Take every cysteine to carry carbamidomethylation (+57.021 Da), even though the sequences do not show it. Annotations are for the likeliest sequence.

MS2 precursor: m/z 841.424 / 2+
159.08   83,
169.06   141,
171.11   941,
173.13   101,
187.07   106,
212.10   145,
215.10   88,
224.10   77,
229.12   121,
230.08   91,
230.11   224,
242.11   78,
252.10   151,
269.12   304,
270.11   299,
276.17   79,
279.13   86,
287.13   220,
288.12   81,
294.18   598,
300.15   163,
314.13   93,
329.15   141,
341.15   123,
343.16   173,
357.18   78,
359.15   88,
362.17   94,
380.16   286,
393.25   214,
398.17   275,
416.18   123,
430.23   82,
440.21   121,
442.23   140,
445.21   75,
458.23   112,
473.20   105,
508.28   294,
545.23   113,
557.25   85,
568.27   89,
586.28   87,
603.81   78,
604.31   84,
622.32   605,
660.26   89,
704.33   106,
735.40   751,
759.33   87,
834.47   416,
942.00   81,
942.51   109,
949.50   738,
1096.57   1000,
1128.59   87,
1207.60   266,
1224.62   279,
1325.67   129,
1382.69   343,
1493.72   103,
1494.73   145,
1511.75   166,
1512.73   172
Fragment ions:
- 159.08: internal GT
- 169.06: internal EG-H2O
- 171.11: b2+
- 187.07: internal EG
- 212.10: internal TQ-H2O
- 215.10: internal DV
- 229.12: internal VE
- 230.08: internal ND
- 230.11: internal TQ
- 269.12: internal GTQ-H2O
- 270.11: internal EGT-H2O
- 276.17: y2-H2O+
- 287.13: internal GTQ
- 288.12: internal EGT
- 294.18: y2+
- 300.15: b3+
- 329.15: internal NDV
- 343.16: internal LND
- 357.18: b4+
- 362.17: internal FDV
- 393.25: y3+
- 416.18: internal EGTQ
- 430.23: a5+
- 440.21: b5-H2O+
- 442.23: internal DVLN
- 458.23: b5+
- 508.28: y4+
- 568.27: b6-H2O+
- 586.28: b6+
- 603.81: y10-H2O++
- 604.31: y5-H2O+
- 622.32: y5+
- 735.40: y6+
- 834.47: y7+
- 949.50: y8+
- 1096.57: y9+
- 1207.60: y10-NH3+
- 1224.62: y10+
- 1325.67: y11+
- 1382.69: y12+
- 1493.72: y13-H2O+
- 1494.73: y13-H2O+ isotope
- 1511.75: y13+
First choice: AVEGTQFDVLNDVFK - confident, 99%
Modified residues: none
Calculated mass: 1680.8359 Da
Explained intensity: 81%
Bonds covered: 12 of 14
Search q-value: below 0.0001
Protein: Large ribosomal subunit protein uL10 (rplJ, Q9HWC7)
Protein positions: 63-77
Taxon: Pseudomonas aeruginosa
Precursor neutral mass: 1680.833 Da

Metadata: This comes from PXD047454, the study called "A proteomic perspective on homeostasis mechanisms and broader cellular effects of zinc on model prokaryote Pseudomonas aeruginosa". Organism of origin: Pseudomonas aeruginosa PAO1. Proteomic study of how zinc availability affects Pseudomonas aeruginosa, comparing cultures grown in M9 minimal medium with or without 14.2 µM added Zn2+. Strain MPAO1 and a cntM knockout unable to make the zinc-complexing metabolite pseudopaline were used, with biological triplicates analysed by both DDA and DIA. Digestion enzyme: trypsin. Note that the instrument was Q Exactive.